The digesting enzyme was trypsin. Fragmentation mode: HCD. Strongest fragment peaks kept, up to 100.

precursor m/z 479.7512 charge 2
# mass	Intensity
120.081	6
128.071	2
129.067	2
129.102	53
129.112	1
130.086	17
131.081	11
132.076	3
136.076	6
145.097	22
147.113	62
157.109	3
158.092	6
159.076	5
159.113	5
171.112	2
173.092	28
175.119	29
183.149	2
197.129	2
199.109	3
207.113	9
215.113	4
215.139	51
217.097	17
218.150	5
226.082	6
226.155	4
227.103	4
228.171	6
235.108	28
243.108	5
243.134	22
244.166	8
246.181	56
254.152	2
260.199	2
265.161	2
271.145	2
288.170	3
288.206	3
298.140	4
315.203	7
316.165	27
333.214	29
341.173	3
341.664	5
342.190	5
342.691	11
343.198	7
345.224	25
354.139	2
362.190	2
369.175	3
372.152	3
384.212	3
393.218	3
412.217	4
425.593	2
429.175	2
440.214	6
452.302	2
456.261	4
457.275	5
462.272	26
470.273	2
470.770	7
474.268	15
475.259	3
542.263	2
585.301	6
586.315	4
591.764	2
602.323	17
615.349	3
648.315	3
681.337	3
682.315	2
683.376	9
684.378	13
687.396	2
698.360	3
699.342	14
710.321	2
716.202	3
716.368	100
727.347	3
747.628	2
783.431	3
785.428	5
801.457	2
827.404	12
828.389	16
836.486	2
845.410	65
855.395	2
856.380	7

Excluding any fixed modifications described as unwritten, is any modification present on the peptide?
No, nothing to report.

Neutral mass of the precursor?
First m/z − 1.00728, then × 2: 957.488 Da.

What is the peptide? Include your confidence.
IENQEGIR
Match probability: 0.99
Other candidates: none close

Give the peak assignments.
{"y6": 716.368, "y7": 845.410, "a2": 215.139, "y1": 175.119, "y3": 345.224, "b2": 243.134, "y5": 602.323, "y7-NH3": 828.389, "y4": 474.268, "y6-NH3": 699.342, "y7-H2O": 827.404, "y1-NH3": 158.092, "y5-NH3": 585.301, "y4-H2O": 456.261, "internal ENQ": 372.152, "y2": 288.206, "y6-H2O": 698.360, "y1-H2O": 157.109, "internal NQEG": 429.175, "internal ENQ-H2O": 354.139, "immonium R": 129.112}

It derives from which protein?
Pyruvate kinase (pk, A0A097IU28, Undaria pinnatifida), residues 244 to 251.

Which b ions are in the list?
b2.

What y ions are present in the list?
y1, y2, y3, y4, y5, y6 and y7.

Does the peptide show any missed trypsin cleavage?
Missed sites: 0.